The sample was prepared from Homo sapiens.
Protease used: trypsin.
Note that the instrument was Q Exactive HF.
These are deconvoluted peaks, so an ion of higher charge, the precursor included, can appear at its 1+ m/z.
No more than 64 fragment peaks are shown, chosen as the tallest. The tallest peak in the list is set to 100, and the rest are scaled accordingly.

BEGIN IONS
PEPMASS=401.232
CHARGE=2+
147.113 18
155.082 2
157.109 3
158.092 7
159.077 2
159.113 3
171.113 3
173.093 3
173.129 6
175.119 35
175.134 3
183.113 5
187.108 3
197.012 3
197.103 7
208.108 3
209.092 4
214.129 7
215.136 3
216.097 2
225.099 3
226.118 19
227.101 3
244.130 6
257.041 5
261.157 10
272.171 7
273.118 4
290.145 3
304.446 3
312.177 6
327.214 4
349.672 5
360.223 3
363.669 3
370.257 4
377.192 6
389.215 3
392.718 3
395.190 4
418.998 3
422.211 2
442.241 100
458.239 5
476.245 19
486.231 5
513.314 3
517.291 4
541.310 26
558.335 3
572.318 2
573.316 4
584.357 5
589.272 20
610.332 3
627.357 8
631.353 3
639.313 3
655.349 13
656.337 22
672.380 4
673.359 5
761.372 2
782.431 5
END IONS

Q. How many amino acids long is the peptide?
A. The peptide has 7 residues.

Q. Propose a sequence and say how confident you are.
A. RGLDVNK, probability 98%

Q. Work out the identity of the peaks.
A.
y1	147.113
internal-GL	171.113
b2-NH3	197.103
b2	214.129
y2-NH3	244.130
y2	261.157
b3	327.214
y3	360.223
precursor-NH3 2+	392.718
b4	442.241
a5	513.314
b5	541.310
a6	627.357
b6	655.349

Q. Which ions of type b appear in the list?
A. b2, b3, b4, b5 and b6.

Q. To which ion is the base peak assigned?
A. The signal at m/z 442.241 corresponds to b4, namely the first 4 residues (RGLD), charge 1+.